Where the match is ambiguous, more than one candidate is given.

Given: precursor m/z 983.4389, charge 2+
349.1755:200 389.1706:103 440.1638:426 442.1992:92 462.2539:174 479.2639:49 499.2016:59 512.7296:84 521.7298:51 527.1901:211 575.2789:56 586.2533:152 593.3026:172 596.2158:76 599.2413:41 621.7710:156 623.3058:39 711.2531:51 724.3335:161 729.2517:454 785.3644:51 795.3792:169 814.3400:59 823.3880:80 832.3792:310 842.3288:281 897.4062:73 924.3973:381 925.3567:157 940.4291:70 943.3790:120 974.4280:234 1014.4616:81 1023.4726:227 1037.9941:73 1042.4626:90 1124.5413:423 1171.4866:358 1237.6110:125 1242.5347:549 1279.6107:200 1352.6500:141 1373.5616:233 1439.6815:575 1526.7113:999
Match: [Acetyl]-MEHSSDLTVEAMMLDSK, 99%
Modifications: acetylation on the N-terminus
Chemical formula: C80H132N20O31S3
Matched intensity: 87%
Cleavages seen: 13 of 16
Observed mass: 1964.863 Da
Labelled peaks:
349.1755 200 y3
389.1706 103 ?
440.1638 426 b3
442.1992 92 ?
462.2539 174 y4
479.2639 49 ?
499.2016 59 a4
512.7296 84 b9-H2O++
521.7298 51 b9++
527.1901 211 b4
575.2789 56 y5-H2O
586.2533 152 b10++
593.3026 172 y5
596.2158 76 b5-H2O
599.2413 41 ?
621.7710 156 b11++
623.3058 39 ?
711.2531 51 b6-H2O
724.3335 161 y6
729.2517 454 b6
785.3644 51 ?
795.3792 169 y7
814.3400 59 a7
823.3880 80 y15-H2O++
832.3792 310 y15++
842.3288 281 b7
897.4062 73 ?
924.3973 381 ?
925.3567 157 b8-H2O
940.4291 70 ?
943.3790 120 b8
974.4280 234 precursor-H2O++
1014.4616 81 a9
1023.4726 227 y9
1037.9941 73 ?
1042.4626 90 b9
1124.5413 423 y10
1171.4866 358 b10
1237.6110 125 y11
1242.5347 549 b11
1279.6107 200 ?
1352.6500 141 y12
1373.5616 233 b12
1439.6815 575 y13
1526.7113 999 y14

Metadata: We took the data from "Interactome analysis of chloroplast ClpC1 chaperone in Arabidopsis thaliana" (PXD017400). Sample: Arabidopsis thaliana. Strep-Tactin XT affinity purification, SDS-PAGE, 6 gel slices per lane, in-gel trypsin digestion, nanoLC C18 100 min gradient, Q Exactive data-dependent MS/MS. Protease for the digest: trypsin. Instrument: Q Exactive.